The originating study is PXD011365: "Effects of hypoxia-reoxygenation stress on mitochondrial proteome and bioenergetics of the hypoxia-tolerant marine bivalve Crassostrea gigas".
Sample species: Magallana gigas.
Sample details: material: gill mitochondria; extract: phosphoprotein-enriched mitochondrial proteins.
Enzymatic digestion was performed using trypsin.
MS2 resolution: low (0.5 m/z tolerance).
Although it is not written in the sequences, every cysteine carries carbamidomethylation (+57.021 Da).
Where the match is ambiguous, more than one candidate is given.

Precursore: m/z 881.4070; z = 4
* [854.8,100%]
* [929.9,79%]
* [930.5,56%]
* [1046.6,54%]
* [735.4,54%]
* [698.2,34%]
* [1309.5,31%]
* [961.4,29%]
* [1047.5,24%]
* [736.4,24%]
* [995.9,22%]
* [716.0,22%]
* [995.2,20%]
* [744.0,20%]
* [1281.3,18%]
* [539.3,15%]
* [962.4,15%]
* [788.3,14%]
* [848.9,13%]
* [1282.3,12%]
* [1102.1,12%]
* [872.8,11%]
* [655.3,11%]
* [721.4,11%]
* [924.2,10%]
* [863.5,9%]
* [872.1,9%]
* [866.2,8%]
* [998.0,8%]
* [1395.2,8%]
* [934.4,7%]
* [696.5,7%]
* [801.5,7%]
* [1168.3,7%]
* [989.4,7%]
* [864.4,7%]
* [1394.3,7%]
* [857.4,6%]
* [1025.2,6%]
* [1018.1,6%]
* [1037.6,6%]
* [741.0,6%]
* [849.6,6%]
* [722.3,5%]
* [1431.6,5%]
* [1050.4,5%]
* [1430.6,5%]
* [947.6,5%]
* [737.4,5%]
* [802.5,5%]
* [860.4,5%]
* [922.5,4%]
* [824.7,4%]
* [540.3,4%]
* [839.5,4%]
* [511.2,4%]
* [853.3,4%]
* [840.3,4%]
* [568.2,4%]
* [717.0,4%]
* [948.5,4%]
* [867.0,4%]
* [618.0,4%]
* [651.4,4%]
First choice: GRDPIPVPEPEDQPTYEDPDETDHAPAPPPSR at M+1, highly likely, 90%
PTMs: none | Molecular formula: C152H225N41O56 | Theoretical neutral mass: 3520.6019 Da | Share of listed intensity explained: 57% | Observed mass: 3521.599 Da (M+1 peak) | Order not fixed by the main ion series: G1-I5, P6-V7, P8-E9, P10-Q13, T15-Y16, P19-A25, P26-R32
Peak assignments:
* [854.8,100%] <y23^3>
* [929.9,79%] <y25^3>
* [930.5,56%] <none>
* [1046.6,54%] <y19^2>
* [735.4,54%] <b7>
* [698.2,34%] <y19^3>
* [1309.5,31%] <none>
* [961.4,29%] <b9 or b17^2>
* [1047.5,24%] <none>
* [736.4,24%] <b7+i>
* [995.9,22%] <none>
* [716.0,22%] <b13^2>
* [995.2,20%] <y27^3>
* [744.0,20%] <y14^2>
* [1281.3,18%] <y23^2>
* [539.3,15%] <b5>
* [962.4,15%] <none>
* [788.3,14%] <none>
* [848.9,13%] <none>
* [1282.3,12%] <none>
* [1102.1,12%] <none>
* [872.8,11%] <none>
* [655.3,11%] <none>
* [721.4,11%] <y7>
* [924.2,10%] <none>
* [863.5,9%] <none>
* [872.1,9%] <none>
* [866.2,8%] <y16^2>
* [998.0,8%] <y18^2>
* [1395.2,8%] <none>
* [934.4,7%] <none>
* [696.5,7%] <none>
* [801.5,7%] <y15^2>
* [1168.3,7%] <none>
* [989.4,7%] <none>
* [864.4,7%] <none>
* [1394.3,7%] <y25^2>
* [857.4,6%] <none>
* [1025.2,6%] <none>
* [1018.1,6%] <none>
* [1037.6,6%] <none>
* [741.0,6%] <none>
* [849.6,6%] <none>
* [722.3,5%] <y7+i>
* [1431.6,5%] <b13+i>
* [1050.4,5%] <none>
* [1430.6,5%] <b13>
* [947.6,5%] <none>
* [737.4,5%] <none>
* [802.5,5%] <none>
* [860.4,5%] <none>
* [922.5,4%] <none>
* [824.7,4%] <none>
* [540.3,4%] <b5+i>
* [839.5,4%] <none>
* [511.2,4%] <a5>
* [853.3,4%] <none>
* [840.3,4%] <none>
* [568.2,4%] <none>
* [717.0,4%] <none>
* [948.5,4%] <none>
* [867.0,4%] <none>
* [618.0,4%] <none>
* [651.4,4%] <none>